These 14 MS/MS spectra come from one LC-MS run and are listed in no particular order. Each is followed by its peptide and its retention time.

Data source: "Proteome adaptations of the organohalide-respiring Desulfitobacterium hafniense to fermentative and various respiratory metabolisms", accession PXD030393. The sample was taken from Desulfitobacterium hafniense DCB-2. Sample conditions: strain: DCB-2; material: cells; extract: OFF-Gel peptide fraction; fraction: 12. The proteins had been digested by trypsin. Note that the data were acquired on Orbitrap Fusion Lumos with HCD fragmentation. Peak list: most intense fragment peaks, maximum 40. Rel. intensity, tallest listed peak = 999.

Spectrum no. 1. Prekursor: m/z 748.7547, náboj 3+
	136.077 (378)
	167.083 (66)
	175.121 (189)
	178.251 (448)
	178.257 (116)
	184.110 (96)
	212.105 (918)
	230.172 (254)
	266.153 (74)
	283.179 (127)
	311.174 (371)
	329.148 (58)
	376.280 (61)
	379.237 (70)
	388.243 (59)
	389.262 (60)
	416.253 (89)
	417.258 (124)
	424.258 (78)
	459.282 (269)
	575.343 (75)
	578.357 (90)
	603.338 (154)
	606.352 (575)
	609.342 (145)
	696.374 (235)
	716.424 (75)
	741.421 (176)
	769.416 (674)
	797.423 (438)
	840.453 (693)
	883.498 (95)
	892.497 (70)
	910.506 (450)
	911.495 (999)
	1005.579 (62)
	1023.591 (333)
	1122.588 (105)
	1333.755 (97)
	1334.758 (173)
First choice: (+229.16)-TGAFYAAPNVILTSGTYLR
Probability correct: 99%
Other possibilities: n/a
Peak annotations:
m/z 136.077: Imm-Y
m/z 175.121: y1
m/z 184.110: int PN-CO
m/z 212.105: int PN
m/z 230.172: intact tag
m/z 311.174: int PNV
m/z 388.243: b2
m/z 424.258: int PNVI
m/z 459.282: b3
m/z 578.357: a4
m/z 606.352: b4
m/z 609.342: y5
m/z 696.374: y6
m/z 741.421: a5
m/z 769.416: b5
m/z 797.423: y7
m/z 840.453: b6
m/z 883.498: a7
m/z 892.497: y8-H2O
m/z 910.506: y8
m/z 911.495: b7
m/z 1005.579: y9-H2O
m/z 1023.591: y9
m/z 1122.588: b9
m/z 1333.755: y12
Recorded at 111.1 min

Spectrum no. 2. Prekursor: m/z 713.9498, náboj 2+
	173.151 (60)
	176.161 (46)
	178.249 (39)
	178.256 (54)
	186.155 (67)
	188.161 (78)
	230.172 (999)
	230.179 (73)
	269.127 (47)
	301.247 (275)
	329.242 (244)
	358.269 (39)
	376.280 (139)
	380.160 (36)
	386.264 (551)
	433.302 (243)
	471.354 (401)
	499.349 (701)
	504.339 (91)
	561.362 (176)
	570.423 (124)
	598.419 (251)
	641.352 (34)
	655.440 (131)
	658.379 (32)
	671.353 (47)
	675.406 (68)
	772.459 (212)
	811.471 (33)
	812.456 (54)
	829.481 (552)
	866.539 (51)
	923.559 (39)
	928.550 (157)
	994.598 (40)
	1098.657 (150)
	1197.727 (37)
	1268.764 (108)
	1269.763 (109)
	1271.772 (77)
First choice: (+229.16)-VGLVGPNGAGK(+229.16)
Probability correct: 99%
Other possibilities: n/a
Peak annotations:
m/z 230.172: intact tag
m/z 269.127: int GPN
m/z 301.247: a1
m/z 329.242: b1
m/z 358.269: a2
m/z 376.280: y1
m/z 386.264: b2
m/z 433.302: y2
m/z 471.354: a3
m/z 499.349: b3
m/z 504.339: y3
m/z 561.362: y4
m/z 570.423: a4
m/z 598.419: b4
m/z 655.440: b5
m/z 658.379: y5-NH3
m/z 675.406: y5
m/z 772.459: y6
m/z 812.456: y7-NH3
m/z 829.481: y7
m/z 866.539: b7
m/z 923.559: b8
m/z 928.550: y8
m/z 994.598: b9
m/z 1098.657: y10
Recorded at 74.6 min

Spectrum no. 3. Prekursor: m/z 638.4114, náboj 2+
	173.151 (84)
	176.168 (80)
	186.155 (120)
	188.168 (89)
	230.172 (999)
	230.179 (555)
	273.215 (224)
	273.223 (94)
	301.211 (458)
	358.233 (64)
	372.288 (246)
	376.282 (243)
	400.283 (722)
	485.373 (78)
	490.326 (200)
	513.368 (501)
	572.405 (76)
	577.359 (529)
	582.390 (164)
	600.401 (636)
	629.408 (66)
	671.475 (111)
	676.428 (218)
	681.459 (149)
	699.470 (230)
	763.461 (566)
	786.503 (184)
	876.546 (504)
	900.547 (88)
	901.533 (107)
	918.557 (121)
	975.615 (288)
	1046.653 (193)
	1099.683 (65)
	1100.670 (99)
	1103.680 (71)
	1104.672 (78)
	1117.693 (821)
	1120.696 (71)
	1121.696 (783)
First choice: (+229.16)-AVLSVSNK(+229.16)
Probability correct: 99%
Other possibilities: n/a
Peak annotations:
m/z 230.172: intact tag
m/z 273.215: a1
m/z 301.211: b1
m/z 372.288: a2
m/z 376.282: y1
m/z 400.283: b2
m/z 485.373: a3
m/z 490.326: y2
m/z 513.368: b3
m/z 572.405: a4
m/z 577.359: y3
m/z 582.390: b4-H2O
m/z 600.401: b4
m/z 629.408: precursor-H2O++
m/z 671.475: a5
m/z 676.428: y4
m/z 681.459: b5-H2O
m/z 699.470: b5
m/z 763.461: y5
m/z 786.503: b6
m/z 876.546: y6
m/z 900.547: b7
m/z 975.615: y7
Recorded at 72.0 min

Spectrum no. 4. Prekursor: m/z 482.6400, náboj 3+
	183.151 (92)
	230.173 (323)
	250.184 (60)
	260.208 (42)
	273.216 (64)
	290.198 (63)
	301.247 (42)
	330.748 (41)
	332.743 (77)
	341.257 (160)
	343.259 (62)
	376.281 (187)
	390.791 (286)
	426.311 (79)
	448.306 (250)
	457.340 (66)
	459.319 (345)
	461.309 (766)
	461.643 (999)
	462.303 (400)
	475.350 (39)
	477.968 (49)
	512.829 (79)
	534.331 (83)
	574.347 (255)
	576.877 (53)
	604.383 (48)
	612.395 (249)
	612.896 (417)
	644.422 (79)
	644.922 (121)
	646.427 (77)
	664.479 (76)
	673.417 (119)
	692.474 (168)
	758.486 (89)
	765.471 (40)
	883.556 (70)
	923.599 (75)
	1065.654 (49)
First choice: (+229.16)-LRPIVDM(+15.99)K(+229.16)
Probability correct: 99%
Other possibilities: n/a
Peak annotations:
m/z 230.173: intact tag
m/z 250.184: b2++
m/z 290.198: b3-NH3++
m/z 343.259: b1
m/z 376.281: y1
m/z 459.319: y2-CH4SO
m/z 461.309: precursor-CH4SO+++
m/z 461.643: precursor-CH4SO+++ isotope
m/z 462.303: b6++
m/z 574.347: y3-CH4SO
m/z 673.417: y4-CH4SO
m/z 692.474: b4-NH3
m/z 883.556: y6-CH4SO
m/z 923.599: b6
Recorded at 69.2 min

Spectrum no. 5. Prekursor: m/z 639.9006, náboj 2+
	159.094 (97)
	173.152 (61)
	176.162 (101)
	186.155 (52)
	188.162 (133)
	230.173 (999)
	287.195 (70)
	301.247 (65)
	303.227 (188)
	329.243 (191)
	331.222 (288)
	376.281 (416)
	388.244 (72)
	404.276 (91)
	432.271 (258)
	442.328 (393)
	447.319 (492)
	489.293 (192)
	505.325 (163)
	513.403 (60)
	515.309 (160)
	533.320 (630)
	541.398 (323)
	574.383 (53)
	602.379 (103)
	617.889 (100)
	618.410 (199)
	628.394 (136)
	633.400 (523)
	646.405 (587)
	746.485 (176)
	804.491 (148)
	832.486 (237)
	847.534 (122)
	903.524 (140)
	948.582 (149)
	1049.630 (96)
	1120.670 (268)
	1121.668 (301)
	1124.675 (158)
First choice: (+229.16)-TTTLWAK(+229.16)
Probability correct: 99%
Other possibilities: n/a
Peak annotations:
m/z 159.094: Imm-W
m/z 230.173: intact tag
m/z 303.227: a1
m/z 331.222: b1
m/z 376.281: y1
m/z 404.276: a2
m/z 432.271: b2
m/z 447.319: y2
m/z 505.325: a3
m/z 515.309: b3-H2O
m/z 533.320: b3
m/z 618.410: a4
m/z 628.394: b4-H2O
m/z 633.400: y3
m/z 646.405: b4
m/z 746.485: y4
m/z 804.491: a5
m/z 832.486: b5
m/z 847.534: y5
m/z 903.524: b6
m/z 948.582: y6
Recorded at 81.2 min

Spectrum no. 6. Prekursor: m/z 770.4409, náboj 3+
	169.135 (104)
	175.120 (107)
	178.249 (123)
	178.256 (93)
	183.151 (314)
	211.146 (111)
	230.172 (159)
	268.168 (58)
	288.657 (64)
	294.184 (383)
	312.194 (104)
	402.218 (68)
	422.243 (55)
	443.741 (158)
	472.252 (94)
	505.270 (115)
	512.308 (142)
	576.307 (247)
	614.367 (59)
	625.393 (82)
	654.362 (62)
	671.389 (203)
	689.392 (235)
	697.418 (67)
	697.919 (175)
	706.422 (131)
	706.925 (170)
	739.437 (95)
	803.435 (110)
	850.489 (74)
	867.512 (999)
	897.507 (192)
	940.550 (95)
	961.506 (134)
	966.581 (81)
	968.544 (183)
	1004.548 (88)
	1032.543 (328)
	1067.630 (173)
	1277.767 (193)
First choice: (+229.16)-GM(+15.99)AALNTGAPITVPVGPATLGR
Probability correct: 99%
Other possibilities: n/a
Peak annotations:
m/z 175.120: y1
m/z 183.151: int PI-CO
m/z 211.146: int PI
m/z 230.172: intact tag
m/z 294.184: int PIT-H2O
m/z 312.194: int PIT
m/z 422.243: int PVGPA
m/z 505.270: b3
m/z 512.308: b4-CH4SO
m/z 576.307: b4
m/z 614.367: y6
m/z 625.393: b5-CH4SO
m/z 654.362: y7-NH3
m/z 671.389: y7
m/z 689.392: b5
m/z 739.437: b6-CH4SO
m/z 803.435: b6
m/z 850.489: y9-NH3
m/z 867.512: y9
m/z 897.507: b8-CH4SO
m/z 961.506: b8
m/z 966.581: y10
m/z 968.544: b9-CH4SO
m/z 1004.548: a9
m/z 1032.543: b9
m/z 1067.630: y11
m/z 1277.767: y13
Recorded at 98.2 min

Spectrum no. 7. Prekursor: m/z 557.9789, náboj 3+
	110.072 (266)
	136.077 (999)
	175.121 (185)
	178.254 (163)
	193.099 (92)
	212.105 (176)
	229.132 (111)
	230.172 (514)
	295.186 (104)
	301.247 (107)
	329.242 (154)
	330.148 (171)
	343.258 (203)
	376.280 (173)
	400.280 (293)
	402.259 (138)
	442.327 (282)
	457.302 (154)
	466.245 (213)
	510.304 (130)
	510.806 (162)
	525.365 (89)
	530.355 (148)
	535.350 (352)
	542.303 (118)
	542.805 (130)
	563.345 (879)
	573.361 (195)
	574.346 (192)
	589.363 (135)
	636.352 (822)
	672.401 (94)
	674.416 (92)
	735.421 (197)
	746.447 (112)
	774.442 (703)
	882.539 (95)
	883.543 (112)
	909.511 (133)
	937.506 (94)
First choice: (+229.16)-LGYPNYVGLGYAR
Probability correct: 99%
Other possibilities: n/a
Peak annotations:
m/z 136.077: Imm-Y
m/z 175.121: y1
m/z 212.105: int PN
m/z 229.132: y2-NH3
m/z 230.172: intact tag
m/z 343.258: b1
m/z 400.280: b2
m/z 466.245: y4
m/z 535.350: a3
m/z 563.345: b3
m/z 636.352: y6
m/z 735.421: y7
m/z 746.447: a5
m/z 774.442: b5
m/z 909.511: a6
m/z 937.506: b6
Recorded at 93.6 min

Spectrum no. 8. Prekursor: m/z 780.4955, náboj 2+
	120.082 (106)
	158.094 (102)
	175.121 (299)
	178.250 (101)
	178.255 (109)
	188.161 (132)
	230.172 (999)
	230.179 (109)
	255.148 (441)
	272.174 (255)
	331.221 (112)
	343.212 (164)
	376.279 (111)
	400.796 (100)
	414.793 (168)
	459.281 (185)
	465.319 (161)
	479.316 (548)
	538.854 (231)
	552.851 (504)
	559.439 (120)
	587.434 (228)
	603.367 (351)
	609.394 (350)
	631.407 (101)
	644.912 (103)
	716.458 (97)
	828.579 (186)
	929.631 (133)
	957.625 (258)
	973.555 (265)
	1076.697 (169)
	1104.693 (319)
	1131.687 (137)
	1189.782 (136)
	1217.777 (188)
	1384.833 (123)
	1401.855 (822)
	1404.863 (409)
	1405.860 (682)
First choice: (+229.16)-K(+229.16)LQEFLAPR
Probability correct: 99%
Other possibilities: n/a
Peak annotations:
m/z 120.082: Imm-F
m/z 158.094: y1-NH3
m/z 175.121: y1
m/z 230.172: intact tag
m/z 255.148: y2-NH3
m/z 272.174: y2
m/z 343.212: y3
m/z 479.316: b4++
m/z 552.851: b5++
m/z 559.439: a1
m/z 587.434: b1
m/z 603.367: y5
m/z 609.394: b6++
m/z 644.912: b7++
m/z 828.579: b3
m/z 929.631: a4
m/z 957.625: b4
m/z 973.555: y8
m/z 1076.697: a5
m/z 1104.693: b5
m/z 1189.782: a6
m/z 1217.777: b6
Recorded at 83.4 min

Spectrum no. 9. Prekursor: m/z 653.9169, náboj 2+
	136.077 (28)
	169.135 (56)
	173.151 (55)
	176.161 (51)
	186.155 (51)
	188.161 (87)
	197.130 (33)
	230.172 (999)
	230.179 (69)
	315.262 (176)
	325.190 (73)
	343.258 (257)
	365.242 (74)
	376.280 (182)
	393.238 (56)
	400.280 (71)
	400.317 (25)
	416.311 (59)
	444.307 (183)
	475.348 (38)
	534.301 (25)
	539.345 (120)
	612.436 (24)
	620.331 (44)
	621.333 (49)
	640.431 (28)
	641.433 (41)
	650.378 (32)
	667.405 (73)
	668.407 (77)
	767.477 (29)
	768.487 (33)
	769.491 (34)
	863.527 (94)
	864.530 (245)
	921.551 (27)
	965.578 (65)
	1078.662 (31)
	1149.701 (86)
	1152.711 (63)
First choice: (+229.16)-LTPVQYK(+229.16)
Probability correct: 99%
Other possibilities: n/a
Peak annotations:
m/z 136.077: Imm-Y
m/z 230.172: intact tag
m/z 315.262: a1
m/z 325.190: int PVQ
m/z 343.258: b1
m/z 376.280: y1
m/z 416.311: a2
m/z 444.307: b2
m/z 539.345: y2
m/z 612.436: a4
m/z 640.431: b4
m/z 650.378: y3-NH3
m/z 667.405: y3
m/z 768.487: b5
m/z 863.527: y5
Recorded at 77.0 min

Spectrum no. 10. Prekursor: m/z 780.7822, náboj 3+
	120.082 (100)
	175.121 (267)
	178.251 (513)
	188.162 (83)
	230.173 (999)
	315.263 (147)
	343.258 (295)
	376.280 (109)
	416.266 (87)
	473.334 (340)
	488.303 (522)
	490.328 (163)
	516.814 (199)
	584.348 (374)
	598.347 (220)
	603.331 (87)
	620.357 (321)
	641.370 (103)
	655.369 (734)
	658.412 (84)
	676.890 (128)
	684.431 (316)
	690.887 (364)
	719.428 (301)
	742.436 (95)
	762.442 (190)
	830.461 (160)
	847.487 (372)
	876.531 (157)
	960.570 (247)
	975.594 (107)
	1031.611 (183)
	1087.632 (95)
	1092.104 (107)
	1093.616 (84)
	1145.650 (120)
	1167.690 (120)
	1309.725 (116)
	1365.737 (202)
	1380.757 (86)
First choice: (+229.16)-TK(+229.16)ATDGYNAIQVGFGALR
Probability correct: 99%
Other possibilities: n/a
Peak annotations:
m/z 120.082: Imm-F
m/z 175.121: y1
m/z 230.173: intact tag
m/z 416.266: y4
m/z 488.303: b5++
m/z 516.814: b6++
m/z 598.347: b7++
m/z 603.331: y6-NH3
m/z 620.357: y6
m/z 655.369: b8++
m/z 690.887: b9++
m/z 719.428: y7
m/z 830.461: y8-NH3
m/z 847.487: y8
m/z 960.570: y9
m/z 975.594: b5
m/z 1031.611: y10
m/z 1145.650: y11
m/z 1309.725: b8
m/z 1365.737: y13
m/z 1380.757: b9
Recorded at 92.5 min

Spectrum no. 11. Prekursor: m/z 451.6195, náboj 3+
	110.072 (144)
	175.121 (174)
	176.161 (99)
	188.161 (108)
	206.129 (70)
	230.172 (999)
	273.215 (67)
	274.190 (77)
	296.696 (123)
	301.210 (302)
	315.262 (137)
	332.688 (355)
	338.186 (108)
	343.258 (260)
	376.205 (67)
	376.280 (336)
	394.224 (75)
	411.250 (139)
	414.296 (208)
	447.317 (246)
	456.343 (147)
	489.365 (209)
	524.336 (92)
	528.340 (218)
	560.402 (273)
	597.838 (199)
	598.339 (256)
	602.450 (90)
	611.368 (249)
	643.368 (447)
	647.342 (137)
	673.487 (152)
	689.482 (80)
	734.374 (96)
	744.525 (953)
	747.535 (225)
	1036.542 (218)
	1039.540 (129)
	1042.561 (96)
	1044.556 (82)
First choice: (+229.16)-RYDSLLK(+229.16)
Probability correct: 98%
Other possibilities: n/a
Peak annotations:
m/z 230.172: intact tag
m/z 332.688: b3++
m/z 376.205: b4++
m/z 376.280: y1
m/z 489.365: y2
m/z 602.450: y3
m/z 647.342: b3-NH3
m/z 689.482: y4
m/z 734.374: b4-NH3
Recorded at 70.2 min

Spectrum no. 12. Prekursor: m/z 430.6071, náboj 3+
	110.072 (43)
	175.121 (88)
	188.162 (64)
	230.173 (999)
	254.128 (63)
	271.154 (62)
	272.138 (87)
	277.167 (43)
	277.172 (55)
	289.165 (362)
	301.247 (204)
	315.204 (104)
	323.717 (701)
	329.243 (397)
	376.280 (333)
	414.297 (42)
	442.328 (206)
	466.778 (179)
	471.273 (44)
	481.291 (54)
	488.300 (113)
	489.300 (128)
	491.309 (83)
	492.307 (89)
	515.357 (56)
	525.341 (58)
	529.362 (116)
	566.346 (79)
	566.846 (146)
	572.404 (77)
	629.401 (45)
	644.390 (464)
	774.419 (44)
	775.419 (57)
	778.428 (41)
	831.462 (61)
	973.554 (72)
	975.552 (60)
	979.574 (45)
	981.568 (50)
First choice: (+229.16)-VISDNRK(+229.16)
Probability correct: 98%
Other possibilities: n/a
Peak annotations:
m/z 230.173: intact tag
m/z 271.154: int NR
m/z 301.247: a1
m/z 315.204: y3-NH3++
m/z 323.717: y3++
m/z 329.243: b1
m/z 376.280: y1
m/z 442.328: b2
m/z 481.291: y6++
m/z 515.357: y2-NH3
m/z 529.362: b3
m/z 629.401: y3-NH3
m/z 644.390: b4
m/z 831.462: y5-NH3
Recorded at 52.7 min

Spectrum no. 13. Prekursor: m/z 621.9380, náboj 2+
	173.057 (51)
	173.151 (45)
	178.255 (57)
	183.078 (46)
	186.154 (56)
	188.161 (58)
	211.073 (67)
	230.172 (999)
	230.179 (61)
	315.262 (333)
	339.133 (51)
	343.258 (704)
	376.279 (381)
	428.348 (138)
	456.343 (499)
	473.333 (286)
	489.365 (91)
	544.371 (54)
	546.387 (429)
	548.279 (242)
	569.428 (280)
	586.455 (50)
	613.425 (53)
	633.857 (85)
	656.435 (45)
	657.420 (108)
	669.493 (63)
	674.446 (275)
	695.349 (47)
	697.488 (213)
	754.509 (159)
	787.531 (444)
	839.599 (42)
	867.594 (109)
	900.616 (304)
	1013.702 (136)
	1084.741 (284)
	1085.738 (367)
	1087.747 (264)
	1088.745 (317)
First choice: (+229.16)-LILQGLK(+229.16)
Probability correct: 99%
Other possibilities: n/a
Peak annotations:
m/z 230.172: intact tag
m/z 315.262: a1
m/z 343.258: b1
m/z 376.279: y1
m/z 428.348: a2
m/z 456.343: b2
m/z 489.365: y2
m/z 546.387: y3
m/z 569.428: b3
m/z 613.425: precursor-NH3++
m/z 656.435: y4-H2O
m/z 657.420: y4-NH3
m/z 669.493: a4
m/z 674.446: y4
m/z 697.488: b4
m/z 754.509: b5
m/z 787.531: y5
m/z 839.599: a6
m/z 867.594: b6
m/z 900.616: y6
Recorded at 99.9 min

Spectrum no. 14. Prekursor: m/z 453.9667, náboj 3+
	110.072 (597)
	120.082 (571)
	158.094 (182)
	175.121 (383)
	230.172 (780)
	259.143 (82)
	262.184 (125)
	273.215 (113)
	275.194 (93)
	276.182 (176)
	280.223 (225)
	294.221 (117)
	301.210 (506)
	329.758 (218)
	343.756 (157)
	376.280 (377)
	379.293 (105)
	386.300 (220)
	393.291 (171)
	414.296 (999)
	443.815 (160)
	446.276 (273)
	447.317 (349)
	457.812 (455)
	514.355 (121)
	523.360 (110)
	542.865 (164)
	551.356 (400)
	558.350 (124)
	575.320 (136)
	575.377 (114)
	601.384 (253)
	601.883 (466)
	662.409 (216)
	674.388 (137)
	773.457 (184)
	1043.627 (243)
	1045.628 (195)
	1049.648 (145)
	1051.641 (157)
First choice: (+229.16)-K(+229.16)VVELGTR
Probability correct: 99%
Other possibilities: n/a
Peak annotations:
m/z 158.094: y1-NH3
m/z 175.121: y1
m/z 230.172: intact tag
m/z 259.143: y2-NH3
m/z 294.221: b1++
m/z 343.756: b2++
m/z 393.291: b3++
m/z 446.276: y4
m/z 457.812: b4++
m/z 514.355: b5++
m/z 542.865: b6++
m/z 575.320: y5
m/z 674.388: y6
m/z 773.457: y7
Recorded at 63.8 min